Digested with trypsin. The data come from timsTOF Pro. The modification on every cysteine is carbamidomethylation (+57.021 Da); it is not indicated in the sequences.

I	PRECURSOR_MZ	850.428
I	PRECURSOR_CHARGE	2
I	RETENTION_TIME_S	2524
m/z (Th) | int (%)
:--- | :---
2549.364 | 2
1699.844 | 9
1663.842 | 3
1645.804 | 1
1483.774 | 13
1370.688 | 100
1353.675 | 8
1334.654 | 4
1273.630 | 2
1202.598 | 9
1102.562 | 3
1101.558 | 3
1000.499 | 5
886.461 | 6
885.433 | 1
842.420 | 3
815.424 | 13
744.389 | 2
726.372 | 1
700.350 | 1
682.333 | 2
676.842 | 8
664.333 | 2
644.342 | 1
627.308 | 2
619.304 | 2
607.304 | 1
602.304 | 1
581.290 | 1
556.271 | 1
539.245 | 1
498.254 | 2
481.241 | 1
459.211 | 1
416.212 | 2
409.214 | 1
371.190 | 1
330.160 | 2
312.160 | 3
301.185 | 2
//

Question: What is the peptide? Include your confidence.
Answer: ESLPATTNAATNLDGPK
Certainty: confident, 99%

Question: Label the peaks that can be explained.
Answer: 301.19 -> y3; 312.16 -> b3-H2O; 330.16 -> b3; 371.19 -> PATT internal; 409.21 -> b4-H2O; 416.21 -> y4; 498.25 -> b5; 556.27 -> PATTNA internal; 581.29 -> b6-H2O; 676.84 -> y14-H2O 2+; 682.33 -> b7-H2O; 700.35 -> b7; 726.37 -> y7-H2O; 744.39 -> y7; 815.42 -> y8; 885.43 -> b9; 886.46 -> y9; 1000.50 -> y10; 1101.56 -> y11; 1102.56 -> y11 13C; 1202.60 -> y12; 1273.63 -> y13; 1353.68 -> y14-NH3; 1370.69 -> y14; 1483.77 -> y15; 1699.84 -> precursor